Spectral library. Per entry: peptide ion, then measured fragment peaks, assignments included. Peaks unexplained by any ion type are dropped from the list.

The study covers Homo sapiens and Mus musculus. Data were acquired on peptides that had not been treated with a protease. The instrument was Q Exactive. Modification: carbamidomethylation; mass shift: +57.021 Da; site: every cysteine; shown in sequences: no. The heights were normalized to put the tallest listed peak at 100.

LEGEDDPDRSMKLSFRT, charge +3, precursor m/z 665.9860
```
(102.054 2.0%) "y1-H2O"
(187.071 1.0%) "EG internal"
(215.139 20.7%) "a2"
(243.134 8.9%) "b2"
(300.155 1.7%) "b3"
(510.267 2.7%) "y4"
(623.350 3.8%) "y5"
(660.346 1.7%) "y11-H2O^2"
(751.443 1.5%) "y6"
(941.932 1.3%) "y16^2"
(969.521 1.5%) "y8"
(1125.619 12.0%) "y9"
(1320.675 7.4%) "y11-NH3"
(1337.696 68.0%) "y11"
(1435.700 2.3%) "y12-NH3"
(1452.723 13.9%) "y12"
(1550.730 1.1%) "y13-NH3"
(1567.749 12.0%) "y13"
(1696.785 4.9%) "y14"
(1735.798 4.7%) "y15-H2O"
(1753.812 100.0%) "y15"
(1864.839 14.8%) "y16-H2O"
(1882.856 38.5%) "y16"
(1995.939 17.2%) "p"
```
How sure: 99%

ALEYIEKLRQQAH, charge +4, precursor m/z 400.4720
```
(110.071 44.5%) "immonium H"
(136.076 35.4%) "immonium Y"
(156.077 78.1%) "y1"
(157.133 71.1%) "a2"
(185.128 12.8%) "b2"
(215.138 32.2%) "LE-CO internal"
(227.114 9.9%) "y2"
(243.134 18.8%) "LE internal"
(374.885 5.5%) "y9^3"
(376.711 11.4%) "y6^2"
(634.844 7.6%) "y10-NH3^2"
(639.331 5.7%) "y5"
(699.365 6.9%) "y11-NH3^2"
(707.868 14.0%) "y11^2"
(752.414 6.6%) "y6"
(880.509 33.1%) "y7"
(991.543 29.6%) "y8-H2O"
(1122.634 85.3%) "y9"
(1285.692 61.3%) "y10"
(1396.733 100.0%) "y11-H2O"
```
How sure: 99%

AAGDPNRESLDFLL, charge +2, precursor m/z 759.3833
```
(115.087 7.0%) "a2"
(120.081 44.8%) "immonium F"
(132.102 2.3%) "y1"
(143.081 10.6%) "b2"
(200.102 2.9%) "b3"
(229.118 1.4%) "LD internal"
(233.164 5.6%) "FL-CO internal"
(235.107 4.3%) "DF-CO internal"
(244.092 3.0%) "AGD internal"
(245.185 11.2%) "y2"
(261.159 3.8%) "FL internal"
(263.102 4.9%) "DF internal"
(315.129 8.9%) "b4"
(376.186 2.1%) "LDF internal"
(584.277 2.0%) "PNRES internal"
(682.324 1.7%) "b7"
(697.361 1.4%) "PNRESL internal"
(811.370 2.3%) "b8"
(880.388 2.1%) "b9-H2O"
(898.396 6.8%) "b9"
(983.486 2.0%) "a10"
(993.483 2.9%) "b10-H2O"
(1011.481 7.4%) "b10"
(1108.502 4.9%) "b11-H2O"
(1126.514 100.0%) "b11"
(1203.634 8.6%) "y10"
(1245.589 9.0%) "a12"
(1255.558 3.4%) "b12-H2O"
(1273.580 48.5%) "b12"
(1386.661 2.7%) "b13"
```
How sure: 99%

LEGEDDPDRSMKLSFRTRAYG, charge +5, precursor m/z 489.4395
```
(102.055 3.9%) "immonium E"
(120.081 1.6%) "immonium F"
(136.075 1.0%) "immonium Y"
(159.076 4.7%) "EG-CO internal"
(169.060 1.8%) "EG-H2O internal"
(187.071 3.5%) "EG internal"
(215.139 6.7%) "a2"
(243.133 2.4%) "b2"
(708.873 1.4%) "y12^2"
(715.343 1.9%) "y18^3"
(940.459 1.0%) "y8-NH3"
(957.486 3.3%) "y8"
(1070.571 5.1%) "y9"
(1156.537 1.9%) "y20-H2O^2"
(1198.667 4.4%) "y10"
(1572.838 12.6%) "y13"
(1670.841 1.8%) "y14-NH3"
(1687.864 5.8%) "y14"
(1766.906 1.3%) "y15-H2O"
(1767.897 14.3%) "y15-NH3"
(1784.914 100.0%) "y15"
(1882.930 2.1%) "y16-NH3"
(1899.943 16.7%) "y16"
(1996.951 5.1%) "y17-H2O"
(2014.968 45.0%) "y17"
(2126.019 9.9%) "y18-H2O"
(2144.015 6.0%) "y18"
(2201.033 11.8%) "y19"
(2312.065 11.0%) "y20-H2O"
```
How sure: 99%

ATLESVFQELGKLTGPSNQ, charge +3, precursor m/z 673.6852
```
(102.055 21.4%) "immonium E"
(120.081 72.8%) "immonium F"
(130.050 62.7%) "y1-NH3"
(145.096 37.2%) "a2"
(147.076 100.0%) "y1"
(155.081 22.4%) "b2-H2O"
(173.091 44.3%) "b2"
(186.123 22.5%) "GK internal"
(187.143 14.6%) "TL-CO internal"
(215.138 30.2%) "TL internal"
(242.112 10.3%) "GPS internal"
(243.133 34.3%) "LE internal"
(244.092 33.4%) "y2-NH3"
(258.107 19.0%) "QE internal"
(261.118 45.4%) "y2"
(268.165 66.4%) "b3-H2O"
(276.133 39.3%) "FQ internal"
(312.154 15.2%) "LES-H2O internal"
(330.167 11.6%) "LES internal"
(344.181 11.3%) "TLE internal"
(356.155 11.4%) "GPSN internal"
(405.175 27.3%) "FQE internal"
(415.218 21.6%) "b4"
(428.174 14.8%) "y4-NH3"
(445.203 38.2%) "y4"
(484.235 12.4%) "b5-H2O"
(485.195 25.2%) "y5-NH3"
(502.223 51.3%) "y5"
(518.261 10.0%) "FQEL internal"
(583.308 43.6%) "b6-H2O"
(586.244 11.6%) "y6-NH3"
(601.317 20.3%) "b6"
(603.270 20.6%) "y6"
(730.375 14.1%) "b7-H2O"
(844.453 12.8%) "y8"
(884.446 44.4%) "y9-NH3"
(901.473 74.6%) "y9"
(997.526 25.8%) "y10-NH3"
(1005.486 18.8%) "b9"
(1014.553 37.8%) "y10"
(1126.577 17.6%) "y11-NH3"
(1143.595 22.6%) "y11"
(1254.634 12.9%) "y12-NH3"
```
How sure: 99%